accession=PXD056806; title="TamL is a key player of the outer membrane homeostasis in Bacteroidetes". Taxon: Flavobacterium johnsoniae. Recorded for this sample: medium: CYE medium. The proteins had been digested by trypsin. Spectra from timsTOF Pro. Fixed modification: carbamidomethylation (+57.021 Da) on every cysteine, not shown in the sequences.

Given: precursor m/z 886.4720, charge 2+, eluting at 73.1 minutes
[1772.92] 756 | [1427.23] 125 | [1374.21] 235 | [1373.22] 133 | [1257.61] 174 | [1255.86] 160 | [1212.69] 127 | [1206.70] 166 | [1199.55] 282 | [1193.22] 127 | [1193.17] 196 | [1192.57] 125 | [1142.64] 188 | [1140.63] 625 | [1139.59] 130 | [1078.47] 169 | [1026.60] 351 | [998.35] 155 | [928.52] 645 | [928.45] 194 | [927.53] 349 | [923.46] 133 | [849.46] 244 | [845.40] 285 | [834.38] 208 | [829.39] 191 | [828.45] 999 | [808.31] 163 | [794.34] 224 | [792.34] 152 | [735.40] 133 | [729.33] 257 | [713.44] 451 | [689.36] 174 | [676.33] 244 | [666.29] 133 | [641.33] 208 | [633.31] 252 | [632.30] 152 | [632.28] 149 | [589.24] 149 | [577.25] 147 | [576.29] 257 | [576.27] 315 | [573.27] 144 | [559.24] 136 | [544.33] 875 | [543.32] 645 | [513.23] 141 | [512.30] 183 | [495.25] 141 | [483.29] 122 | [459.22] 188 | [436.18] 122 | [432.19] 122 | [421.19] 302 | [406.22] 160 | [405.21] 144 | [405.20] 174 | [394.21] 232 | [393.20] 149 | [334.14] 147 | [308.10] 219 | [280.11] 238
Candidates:
1. GFEVQANVVN[Deamidated]GLPGLTR, 90%
Mods: deamidation on N10
Share of listed intensity explained: 30%
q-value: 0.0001
Stretches of unproven order: G1-E3, V4-A6, G11-L12, P13-R17
Explained peaks: b3 = 334.14, y8-NH3 2+ = 406.22, y5 = 543.32, b6 = 632.30, y7 = 713.44, b7-NH3 = 729.33, y8 = 828.45, b8 = 845.40, y16-NH3 2+ = 849.46, y9 = 927.53, y10 = 1026.60, y11 = 1140.63